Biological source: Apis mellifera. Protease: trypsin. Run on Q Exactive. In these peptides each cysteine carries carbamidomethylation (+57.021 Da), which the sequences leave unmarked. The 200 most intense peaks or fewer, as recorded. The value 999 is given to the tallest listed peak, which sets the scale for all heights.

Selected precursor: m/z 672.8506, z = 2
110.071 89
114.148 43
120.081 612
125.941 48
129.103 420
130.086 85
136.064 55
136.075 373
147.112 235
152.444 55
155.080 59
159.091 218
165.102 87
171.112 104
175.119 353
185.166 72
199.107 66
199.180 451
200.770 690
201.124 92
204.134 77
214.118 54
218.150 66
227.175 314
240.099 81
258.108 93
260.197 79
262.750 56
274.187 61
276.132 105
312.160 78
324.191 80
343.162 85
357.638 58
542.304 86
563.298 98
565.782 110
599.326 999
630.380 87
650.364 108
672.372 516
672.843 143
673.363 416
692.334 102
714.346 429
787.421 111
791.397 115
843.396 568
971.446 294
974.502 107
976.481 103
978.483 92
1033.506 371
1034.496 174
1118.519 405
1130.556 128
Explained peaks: {"120.081": "immonium F", "155.080": "GP internal", "175.119": "y1", "199.180": "a2", "214.118": "NV internal", "227.175": "b2", "240.099": "QE-18 internal", "258.108": "QE internal", "274.187": "y2", "276.132": "FQ internal", "542.304": "y5", "599.326": "y6", "672.843": "precursor(2+)", "714.346": "y7", "843.396": "y8", "971.446": "y9", "1118.519": "y10"}
Proposed peptides:
  LLFQEDGPGNVR [high, 99%]
Molecular formula: C59H93N17O19
Calculated monoisotopic mass: 1343.6834 Da
Precursor mass error: +2.4 ppm
Intensity explained: 46%
Cleavages seen: 8 of 11
Source protein: Neurexin-4 isoform X1 (LOC551807, A0A7M7MMK6)
Taxon: Apis mellifera
Observed mass: 1343.687 Da